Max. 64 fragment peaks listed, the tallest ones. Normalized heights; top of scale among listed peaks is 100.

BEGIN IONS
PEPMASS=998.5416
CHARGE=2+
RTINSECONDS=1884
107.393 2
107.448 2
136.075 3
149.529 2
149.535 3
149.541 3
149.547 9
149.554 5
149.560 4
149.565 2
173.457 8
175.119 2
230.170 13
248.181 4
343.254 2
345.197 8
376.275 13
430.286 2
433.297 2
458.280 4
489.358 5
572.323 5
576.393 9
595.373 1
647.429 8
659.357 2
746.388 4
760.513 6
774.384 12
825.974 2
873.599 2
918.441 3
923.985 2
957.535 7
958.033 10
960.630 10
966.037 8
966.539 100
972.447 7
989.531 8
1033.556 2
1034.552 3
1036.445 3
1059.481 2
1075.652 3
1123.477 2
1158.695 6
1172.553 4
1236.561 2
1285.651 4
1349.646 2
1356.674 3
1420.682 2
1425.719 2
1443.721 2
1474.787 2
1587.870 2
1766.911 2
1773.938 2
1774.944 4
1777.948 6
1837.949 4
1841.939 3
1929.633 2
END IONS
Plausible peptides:
* [+229.1629]-DLNSDM[+15.9949]DSILASLK[+229.1629]: 0.99
Calculated monoisotopic mass: 1995.0600 Da; Precursor error: +4.3 ppm; Share of listed intensity explained: 67%; Cleavages seen: 13 of 13; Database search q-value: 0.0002; Source protein: Trifunctional enzyme subunit alpha, mitochondrial (HADHA, P40939); Species: Homo sapiens; Neutral mass: 1995.069 Da
Identified fragments: 230.170 -> cleaved tag, 345.197 -> b1, 376.275 -> y1, 430.286 -> a2, 458.280 -> b2, 489.358 -> y2, 572.323 -> b3, 576.393 -> y3, 647.429 -> y4, 659.357 -> b4, 746.388 -> a5, 760.513 -> y5, 774.384 -> b5, 873.599 -> y6, 960.630 -> y7, 966.539 -> prec-CH4SO++, 972.447 -> b7-CH4SO, 989.531 -> prec-H2O++, 1036.445 -> b7, 1059.481 -> b8-CH4SO, 1075.652 -> y8, 1123.477 -> b8, 1158.695 -> y9-CH4SO, 1236.561 -> b9, 1285.651 -> b10-CH4SO, 1349.646 -> b10, 1420.682 -> b11, 1443.721 -> b12-CH4SO, 1474.787 -> y12-CH4SO, 1587.870 -> y13-CH4SO

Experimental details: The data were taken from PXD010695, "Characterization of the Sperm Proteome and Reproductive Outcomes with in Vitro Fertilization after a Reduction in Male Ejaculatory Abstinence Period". The biological material was derived from Homo sapiens. Sample conditions: material: sperm from semen; clinical group: normal. The protease here was trypsin. Acquisition: HCD on Orbitrap Fusion.